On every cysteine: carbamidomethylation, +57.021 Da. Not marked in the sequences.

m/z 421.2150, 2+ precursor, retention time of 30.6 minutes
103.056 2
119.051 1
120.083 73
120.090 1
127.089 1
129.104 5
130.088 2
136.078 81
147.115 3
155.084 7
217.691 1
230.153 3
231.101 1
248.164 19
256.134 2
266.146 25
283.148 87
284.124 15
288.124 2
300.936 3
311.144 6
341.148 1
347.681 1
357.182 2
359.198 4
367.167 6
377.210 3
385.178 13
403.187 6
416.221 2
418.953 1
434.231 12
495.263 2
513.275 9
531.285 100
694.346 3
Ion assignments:
- y1, 147.115
- y2, 248.164
- y3, 377.210
- y4, 434.231
- y5, 531.285
- y5++, 266.146
- y6, 694.346
- y6++, 347.681
- b2, 311.144
- y1-H2O, 129.104
- y1-NH3, 130.088
- y2-H2O, 230.153
- y3-H2O, 359.198
- y4-H2O, 416.221
- y5-H2O, 513.275
- a2, 283.148
- int PG-CO, 127.089
- int PG, 155.084
- int ET, 231.101
- int GET, 288.124
- int PGET, 385.178
- Imm-F, 120.083
- Imm-Y, 136.078
Candidate sequences:
  FYPGETK (0.99)
Mods: none | Error: +16.2 ppm | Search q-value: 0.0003 | Protein: Phosphoglycerate kinase (pgk, A0A1D2KJJ8) | Position in protein: 119-125

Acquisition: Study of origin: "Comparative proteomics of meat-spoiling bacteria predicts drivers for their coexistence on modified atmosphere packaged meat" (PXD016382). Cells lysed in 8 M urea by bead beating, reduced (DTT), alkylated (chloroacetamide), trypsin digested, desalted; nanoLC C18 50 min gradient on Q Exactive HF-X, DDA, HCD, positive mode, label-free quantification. The digestion used trypsin. Note that the data were acquired on Q Exactive HF-X with HCD fragmentation.